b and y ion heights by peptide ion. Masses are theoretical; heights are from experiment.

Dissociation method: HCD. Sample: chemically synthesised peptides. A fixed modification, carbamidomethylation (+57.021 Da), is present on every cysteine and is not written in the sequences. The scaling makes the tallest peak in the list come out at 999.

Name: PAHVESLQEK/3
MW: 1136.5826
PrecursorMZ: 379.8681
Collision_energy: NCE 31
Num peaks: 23
147.11 171 y1
153.58 68 b3²⁺
169.10 21 b2
203.12 47 b4²⁺
259.15 36 y4²⁺
267.64 267 b5²⁺
276.16 190 y2
306.16 999 b3
311.15 142 b6²⁺
367.70 31 b7²⁺
404.21 181 y3
405.22 258 b4
431.72 12 b8²⁺
485.25 98 y8²⁺
517.30 173 y4
520.77 146 y9²⁺
534.27 98 b5
604.33 497 y5
621.30 211 b6
733.37 258 y6
734.38 131 b7
832.44 111 y7
862.44 13 b8

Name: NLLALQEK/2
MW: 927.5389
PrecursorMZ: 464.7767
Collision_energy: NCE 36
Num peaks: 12
147.11 161 y1
228.13 476 b2
259.15 29 y4²⁺
276.16 371 y2
341.22 253 b3
351.21 6 y6²⁺
404.21 324 y3
412.26 11 b4
517.30 557 y4
588.34 999 y5
701.42 873 y6
814.50 21 y7

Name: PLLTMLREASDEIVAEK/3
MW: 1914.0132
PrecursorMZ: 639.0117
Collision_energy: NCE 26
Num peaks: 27
147.11 37 y1
211.14 284 b2
276.16 23 y2
324.23 78 b3
347.19 50 y3
413.25 6 b7²⁺
425.28 18 b4
446.26 16 y4
477.78 6 b8²⁺
513.29 24 b9²⁺
556.32 16 b5
556.81 5 b10²⁺
559.34 7 y5
614.32 7 b11²⁺
623.82 9 y11²⁺
669.40 5 b6
678.85 59 b12²⁺
680.36 56 y12²⁺
688.39 25 y6
735.39 27 b13²⁺
745.88 94 y13²⁺
784.92 7 b14²⁺
796.40 388 y14²⁺
803.41 8 y7
852.95 999 y15²⁺
890.45 20 y8
909.49 305 y16²⁺

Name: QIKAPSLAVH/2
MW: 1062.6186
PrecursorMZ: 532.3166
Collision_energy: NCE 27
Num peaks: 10
156.08 999 y1
242.15 184 b2
255.15 225 y2
313.19 100 b6²⁺
326.18 49 y3
441.28 221 b4
468.29 101 y9²⁺
623.35 541 y6
694.39 268 y7
822.48 379 y8

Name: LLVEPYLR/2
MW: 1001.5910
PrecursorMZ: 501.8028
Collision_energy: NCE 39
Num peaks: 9
175.12 999 y1
227.18 733 b2
274.66 80 y4²⁺
288.20 144 y2
451.27 88 y3
548.32 881 y4
677.36 341 y5
776.43 776 y6
889.51 166 y7

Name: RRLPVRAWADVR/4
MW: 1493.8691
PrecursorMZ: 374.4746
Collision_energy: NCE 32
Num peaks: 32
157.11 114 b2²⁺
175.12 158 y1
175.12 158 b4³⁺
195.11 3 y3²⁺
213.65 22 b3²⁺
260.18 50 b6³⁺
262.18 8 b4²⁺
274.19 999 y2
283.86 8 b7³⁺
311.71 21 b5²⁺
313.21 18 b2
345.88 16 b8³⁺
357.20 13 y9³⁺
369.56 25 b9³⁺
389.21 140 y3
389.76 8 b6²⁺
407.90 820 b10³⁺
425.28 33 b7²⁺
426.29 5 b3
437.24 13 y7²⁺
440.93 12 b11³⁺
446.93 45 y11³⁺
460.25 108 y4
486.77 28 y8²⁺
518.32 14 b8²⁺
535.30 110 y9²⁺
553.84 26 b9²⁺
591.84 24 y10²⁺
611.35 31 b10²⁺
622.41 5 b5
646.33 28 y5
717.37 27 y6

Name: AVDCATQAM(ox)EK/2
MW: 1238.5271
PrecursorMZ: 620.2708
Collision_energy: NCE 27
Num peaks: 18
147.11 87 y1
171.11 459 b2
276.16 73 y2
286.14 258 b3
423.19 123 y3
446.17 114 b4
477.70 204 y8²⁺
494.23 316 y4
517.21 100 b5
535.22 414 y9²⁺
584.75 72 y10²⁺
622.29 221 y5
723.33 604 y6
746.31 39 b7
794.37 578 y7
817.35 45 b8
954.40 338 y8
1069.43 999 y9

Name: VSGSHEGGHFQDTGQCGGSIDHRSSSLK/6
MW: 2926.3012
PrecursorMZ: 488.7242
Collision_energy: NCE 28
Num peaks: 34
147.11 196 y1
187.11 104 b2
260.20 47 y2
272.16 14 y7³⁺
348.19 20 y9³⁺
377.20 40 y10³⁺
396.21 50 y11³⁺
407.73 532 y7²⁺
413.51 62 b12³⁺
415.22 57 y12³⁺
424.69 38 b9²⁺
434.26 18 y4
447.19 62 b13³⁺
465.24 158 y8²⁺
466.20 77 b14³⁺
468.22 38 b5
468.56 113 y13³⁺
521.79 116 y9²⁺
562.25 92 b11²⁺
565.30 284 y10²⁺
593.81 509 y11²⁺
597.26 42 b6
619.76 214 b12²⁺
622.32 999 y12²⁺
670.29 180 b13²⁺
677.39 36 y6
698.80 170 b14²⁺
702.34 411 y13²⁺
705.29 24 b21³⁺
762.83 28 b15²⁺
766.37 31 y14²⁺
814.45 126 y7
848.36 28 b9
929.48 77 y8

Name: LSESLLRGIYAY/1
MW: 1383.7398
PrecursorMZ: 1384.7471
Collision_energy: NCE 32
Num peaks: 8
417.20 234 b4
530.28 140 b5
742.39 153 y6
799.47 746 b7
855.47 154 y7
968.56 137 y8
1055.59 999 y9
1203.67 308 b11

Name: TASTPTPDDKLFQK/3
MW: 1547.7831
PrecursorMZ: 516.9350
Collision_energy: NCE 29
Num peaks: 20
147.11 86 y1
173.09 564 b2
260.12 53 b3
275.17 19 y2
389.73 165 y6²⁺
422.24 58 y3
447.24 14 y7²⁺
495.77 643 y8²⁺
535.32 63 y4
546.29 164 y9²⁺
594.82 999 y10²⁺
645.34 219 y11²⁺
663.42 37 y5
688.86 459 y12²⁺
724.38 116 y13²⁺
778.45 58 y6
893.47 45 y7
990.53 756 y8
1091.57 78 y9
1188.63 193 y10

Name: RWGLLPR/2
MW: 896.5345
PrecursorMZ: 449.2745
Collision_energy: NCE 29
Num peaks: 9
175.12 465 y1
272.17 174 y2
385.26 56 y3
400.21 47 b3
513.29 318 b4
555.36 420 y5
626.38 910 b5
723.43 127 b6
741.44 999 y6

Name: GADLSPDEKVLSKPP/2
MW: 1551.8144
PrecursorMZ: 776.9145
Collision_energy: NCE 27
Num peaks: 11
116.07 74 y1
213.12 999 y2
244.09 61 b3
444.21 77 b5
555.31 64 y10²⁺
719.38 169 b14²⁺
1012.49 77 b10
1109.62 147 y10
1125.58 136 b11
1212.61 114 b12
1340.71 428 b13

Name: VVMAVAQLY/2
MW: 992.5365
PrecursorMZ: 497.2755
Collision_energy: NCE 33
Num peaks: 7
182.08 999 y1
199.14 281 b2
295.17 326 y2
330.18 176 b3
401.22 571 b4
500.29 219 b5
571.33 224 b6